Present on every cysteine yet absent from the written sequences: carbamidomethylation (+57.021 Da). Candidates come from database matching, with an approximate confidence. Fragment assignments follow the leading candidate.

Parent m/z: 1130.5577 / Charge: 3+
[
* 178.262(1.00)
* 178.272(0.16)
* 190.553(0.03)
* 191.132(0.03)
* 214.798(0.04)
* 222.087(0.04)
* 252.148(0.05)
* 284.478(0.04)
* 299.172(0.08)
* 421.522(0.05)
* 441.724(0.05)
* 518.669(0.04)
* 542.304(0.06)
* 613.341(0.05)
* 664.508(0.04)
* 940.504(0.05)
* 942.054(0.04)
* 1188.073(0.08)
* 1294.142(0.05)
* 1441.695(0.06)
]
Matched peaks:
- b3, 299.172
- y5, 542.304
- y6, 613.341
- y9, 940.504
- y23++, 1188.073
- y14, 1441.695
Proposed sequence: VQALNDVGFAPEPAVVM[+15.9949]GHSGEDLPMVAPGNVR
Estimated probability: 0.60
Neutral mass: 3388.651 Da

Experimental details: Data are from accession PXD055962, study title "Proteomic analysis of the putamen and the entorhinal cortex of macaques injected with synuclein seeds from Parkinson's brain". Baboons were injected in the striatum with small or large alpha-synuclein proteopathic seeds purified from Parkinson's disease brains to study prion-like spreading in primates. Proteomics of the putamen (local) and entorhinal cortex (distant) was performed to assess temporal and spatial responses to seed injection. Experimental condition: organism: Papio (baboon). Proteins were subjected to digestion with trypsin. Fragmentation was carried out by HCD, with Orbitrap Fusion Lumos as the instrument.